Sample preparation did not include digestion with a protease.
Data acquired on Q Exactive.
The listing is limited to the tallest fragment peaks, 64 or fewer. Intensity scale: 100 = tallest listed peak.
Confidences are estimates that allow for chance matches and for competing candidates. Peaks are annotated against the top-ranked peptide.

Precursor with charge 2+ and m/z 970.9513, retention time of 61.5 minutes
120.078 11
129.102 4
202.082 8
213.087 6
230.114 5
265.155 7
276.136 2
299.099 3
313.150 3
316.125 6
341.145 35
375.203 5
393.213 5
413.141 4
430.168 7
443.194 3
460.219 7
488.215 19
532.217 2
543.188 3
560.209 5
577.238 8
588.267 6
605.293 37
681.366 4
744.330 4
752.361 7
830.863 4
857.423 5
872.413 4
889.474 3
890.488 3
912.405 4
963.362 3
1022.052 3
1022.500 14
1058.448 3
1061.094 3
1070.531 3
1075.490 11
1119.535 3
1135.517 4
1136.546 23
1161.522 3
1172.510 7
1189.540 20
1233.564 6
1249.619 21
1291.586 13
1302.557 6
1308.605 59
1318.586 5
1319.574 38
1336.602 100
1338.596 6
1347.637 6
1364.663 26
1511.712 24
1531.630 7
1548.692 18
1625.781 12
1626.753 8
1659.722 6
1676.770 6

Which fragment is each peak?
265.16 (y2 +FV) | 393.21 (y3 +Q) | 605.29 (y5 +PD) | 752.36 (y6 +F) | 1022.50 (y8 +RN) | 1136.55 (y9 +N) | 1249.62 (y10 +L) | 1364.66 (y11 +D) | 1511.71 (y12 +F) | 1625.78 (y13 +N) | 202.08 (b2 +NS) | 316.13 (b3 +N) | 430.17 (b4 +N) | 577.24 (b5 +F) | 1075.49 (b9) | 1189.54 (b10 +N) | 1336.60 (b11 +F) | 1548.69 (b13 +PD) | 912.41 (b15 2+ +QF) | 375.20 (y3-H2O) | 588.27 (y5-NH3) | 1119.54 (y9-NH3) | 1347.64 (y11-NH3) | 299.10 (b3-NH3) | 413.14 (b4-NH3) | 560.21 (b5-NH3) | 1058.45 (b9-NH3) | 1172.51 (b10-NH3) | 1318.59 (b11-H2O) | 1319.57 (b11-NH3) | 1659.72 (b14-NH3) | 1308.61 (a11) | 213.09 (internal PD) | 276.14 (internal QF) | 341.15 (internal PDQ) | 488.22 (internal FPDQ) | 120.08 (Imm-F)

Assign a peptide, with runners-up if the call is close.
1. NSNNFDLNRNFPDQFV [0.99]